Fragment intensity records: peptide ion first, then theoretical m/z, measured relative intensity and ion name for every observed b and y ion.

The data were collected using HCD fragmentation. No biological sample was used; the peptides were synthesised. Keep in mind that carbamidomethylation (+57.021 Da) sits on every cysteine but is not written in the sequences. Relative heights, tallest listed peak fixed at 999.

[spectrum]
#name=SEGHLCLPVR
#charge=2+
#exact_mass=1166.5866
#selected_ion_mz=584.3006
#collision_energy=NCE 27
(175.119,170) [y1], (217.082,100) [b2],
(274.103,80) [b3], (274.187,20) [y2],
(371.240,350) [y3], (411.162,440) [b4],
(447.753,470) [y7(2+)], (476.263,999) [y8(2+)],
(484.324,180) [y4], (497.245,30) [b9(2+)],
(524.246,330) [b5], (540.785,90) [y9(2+)],
(644.355,829) [y5], (684.277,130) [b6],
(757.439,829) [y6], (797.361,160) [b7],
(894.498,50) [y7], (951.519,180) [y8],
(993.482,50) [b9]

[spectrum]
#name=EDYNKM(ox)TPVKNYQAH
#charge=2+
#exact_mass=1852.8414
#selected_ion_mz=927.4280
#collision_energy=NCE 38
(156.077,999) [y1], (227.114,380) [y2],
(245.077,220) [b2], (355.172,70) [y3],
(408.140,70) [b3], (478.751,20) [y8(2+)],
(518.236,120) [y4], (522.183,40) [b4],
(632.279,140) [y5], (650.278,30) [b5],
(666.840,10) [y11(2+)], (760.374,130) [y6],
(797.313,30) [b6], (859.442,20) [y7],
(898.361,20) [b7], (956.495,210) [y8],
(1057.542,80) [y9], (1204.578,20) [y10]

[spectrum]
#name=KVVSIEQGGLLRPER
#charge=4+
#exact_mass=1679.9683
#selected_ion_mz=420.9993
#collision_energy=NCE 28
(175.119,60) [y1], (279.161,30) [y4(2+)],
(327.239,50) [b3], (328.703,10) [b6(2+)],
(335.703,110) [y5(2+)], (392.245,40) [y6(2+)],
(401.214,80) [y3], (414.271,210) [b4],
(420.756,270) [y7(2+)], (449.267,999) [y8(2+)],
(513.296,829) [y9(2+)], (527.355,270) [b5],
(577.817,290) [y10(2+)], (656.398,80) [b6],
(677.875,10) [y12(2+)]